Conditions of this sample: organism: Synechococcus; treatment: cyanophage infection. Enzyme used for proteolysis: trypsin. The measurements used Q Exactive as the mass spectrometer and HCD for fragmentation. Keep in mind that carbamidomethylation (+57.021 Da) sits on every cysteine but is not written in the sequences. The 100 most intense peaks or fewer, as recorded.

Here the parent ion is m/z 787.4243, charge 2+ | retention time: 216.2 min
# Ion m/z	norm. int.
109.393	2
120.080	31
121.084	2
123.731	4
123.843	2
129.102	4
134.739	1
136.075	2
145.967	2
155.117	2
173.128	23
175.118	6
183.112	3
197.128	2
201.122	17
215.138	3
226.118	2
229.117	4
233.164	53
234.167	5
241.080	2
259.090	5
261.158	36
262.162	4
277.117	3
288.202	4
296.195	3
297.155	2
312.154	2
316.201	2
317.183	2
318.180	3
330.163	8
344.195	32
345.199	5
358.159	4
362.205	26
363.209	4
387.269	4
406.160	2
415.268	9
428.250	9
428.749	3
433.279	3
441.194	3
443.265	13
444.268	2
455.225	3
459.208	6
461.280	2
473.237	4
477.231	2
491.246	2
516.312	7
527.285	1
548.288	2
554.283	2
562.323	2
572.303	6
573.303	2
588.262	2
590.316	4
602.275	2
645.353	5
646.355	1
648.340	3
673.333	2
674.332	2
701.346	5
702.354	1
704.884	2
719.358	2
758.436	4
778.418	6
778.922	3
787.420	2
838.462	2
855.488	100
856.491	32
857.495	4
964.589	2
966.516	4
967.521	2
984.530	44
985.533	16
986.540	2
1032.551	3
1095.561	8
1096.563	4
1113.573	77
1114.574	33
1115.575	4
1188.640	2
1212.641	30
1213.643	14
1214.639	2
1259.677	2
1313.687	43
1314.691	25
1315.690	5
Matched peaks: immonium F at 120.080; immonium F 13C at 121.084; TV-28 internal at 173.128; y1 at 175.118; TV-18 internal at 183.112; LT-18 internal at 197.128; TV internal at 201.122; LT internal at 215.138; VE internal at 229.117; a2 at 233.164; a2 13C at 234.167; EE-18 internal at 241.080; EE internal at 259.090; b2 at 261.158; b2 13C at 262.162; y2 at 288.202; TVE-18 internal at 312.154; TVE internal at 330.163; b3-18 at 344.195; b3-18 13C at 345.199; VEE internal at 358.159; b3 at 362.205; b3 13C at 363.209; y3 at 387.269; y7^2 at 428.250; y7^2 13C at 428.749; b4-18 at 443.265; b4-18 13C at 444.268; TVEE internal at 459.208; y4 at 516.312; y9-18^2 at 548.288; a5 at 562.323; b5-18 at 572.303; b5-18 13C at 573.303; b5 at 590.316; y5 at 645.353; y5 13C at 646.355; y11-18^2 at 648.340; b6-18 at 701.346; b6-18 13C at 702.354; y12-18^2 at 704.884; b6 at 719.358; y6 at 758.436; prec-18^2 at 778.418; prec-18^2 13C at 778.922; prec^2 at 787.420; y7-17 at 838.462; y7 at 855.488; y7 13C at 856.491; y7 13C2 at 857.495; y8-18 at 966.516; y8-18 13C at 967.521; y8 at 984.530; y8 13C at 985.533; y8 13C2 at 986.540; y9-18 at 1095.561; y9-18 13C at 1096.563; y9 at 1113.573; y9 13C at 1114.574; y9 13C2 at 1115.575; y10 at 1212.641; y10 13C at 1213.643; y10 13C2 at 1214.639; y11 at 1313.687; y11 13C at 1314.691; y11 13C2 at 1315.690
Match: FLTVEEPLEEVLR [confident, 99%]
Mods: none
Calculated mass: 1572.8399 Da
Explained intensity: 91%
Bonds covered: 11 of 12
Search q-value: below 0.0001